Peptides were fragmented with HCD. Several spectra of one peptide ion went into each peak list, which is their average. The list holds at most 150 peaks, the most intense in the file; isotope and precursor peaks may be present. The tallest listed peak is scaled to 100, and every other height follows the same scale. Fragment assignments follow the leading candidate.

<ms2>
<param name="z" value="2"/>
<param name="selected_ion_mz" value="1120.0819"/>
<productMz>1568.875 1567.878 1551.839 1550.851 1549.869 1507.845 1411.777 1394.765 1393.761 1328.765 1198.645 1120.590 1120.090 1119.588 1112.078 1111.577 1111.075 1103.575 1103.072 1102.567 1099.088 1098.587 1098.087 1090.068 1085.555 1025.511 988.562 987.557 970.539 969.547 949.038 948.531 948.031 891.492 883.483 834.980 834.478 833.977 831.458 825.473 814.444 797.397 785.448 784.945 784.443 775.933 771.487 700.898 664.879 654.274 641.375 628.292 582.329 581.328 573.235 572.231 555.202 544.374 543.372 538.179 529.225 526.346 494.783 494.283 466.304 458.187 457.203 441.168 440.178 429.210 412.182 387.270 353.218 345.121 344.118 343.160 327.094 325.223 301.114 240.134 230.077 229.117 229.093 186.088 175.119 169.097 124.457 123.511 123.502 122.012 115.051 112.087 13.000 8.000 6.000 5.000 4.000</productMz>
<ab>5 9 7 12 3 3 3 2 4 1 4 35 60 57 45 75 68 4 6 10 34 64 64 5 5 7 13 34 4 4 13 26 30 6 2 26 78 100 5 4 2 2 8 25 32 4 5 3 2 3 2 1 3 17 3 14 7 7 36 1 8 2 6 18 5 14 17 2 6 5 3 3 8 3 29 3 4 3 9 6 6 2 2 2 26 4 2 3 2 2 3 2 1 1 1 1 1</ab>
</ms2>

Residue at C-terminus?
Arginine (R)

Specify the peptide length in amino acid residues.
Length: 20 residues.

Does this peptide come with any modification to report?
Yes, the peptide bears carboxylation on D3.

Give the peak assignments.
175.12 = y1 +R, 543.37 = y4 +VLR, 771.49 = y6 +ID, 987.56 = y8 +SE, 664.88 = y11^2+ +LID, 1567.88 = y14 +PAA, 784.44 = y14^2+, 833.98 = y15^2+ +V, 891.49 = y16^2+ +D, 948.03 = y17^2+ +I, 186.09 = b2 +AN, 458.19 = b4 +D[+43.9898]I, 526.35 = y4-NH3, 641.38 = y5-NH3, 969.55 = y8-H2O, 970.54 = y8-NH3, 1085.56 = y9-NH3, 1198.65 = y10-NH3, 1549.87 = y14-H2O, 1550.85 = y14-NH3, 775.93 = y14-NH3^2+, 327.09 = b3-H2O, 440.18 = b4-H2O, 555.20 = b5-H2O, 654.27 = b6-H2O, 1111.08 = p-H2O^2+, 1120.09 = p^2+, 169.10 = internal PA, 229.12 = internal ID, 240.13 = internal PAA, 353.22 = internal PAAL, 466.30 = internal PAALI, 581.33 = internal PAALID, 112.09 = imm. R-NH3, 544.37 = y4 13C, 582.33 = internal PAALID 13C, 784.95 = y14^2+ 13C, 785.45 = y14^2+ 13C2, 834.48 = y15^2+ 13C, 834.98 = y15^2+ 13C2, 948.53 = y17^2+ 13C, 949.04 = y17^2+ 13C2, 988.56 = y8 13C, 1111.58 = p-H2O^2+ 13C, 1112.08 = p-H2O^2+ 13C2, 1120.59 = p^2+ 13C, 1551.84 = y14-NH3 13C, 1568.88 = y14 13C

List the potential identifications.
- AND[+43.9898]IDVPAALIDSEIDVLRR, probability 99%

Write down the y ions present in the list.
y1, y4, y6, y8, y11, y14, y15, y16 and y17.

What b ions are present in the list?
b2 and b4.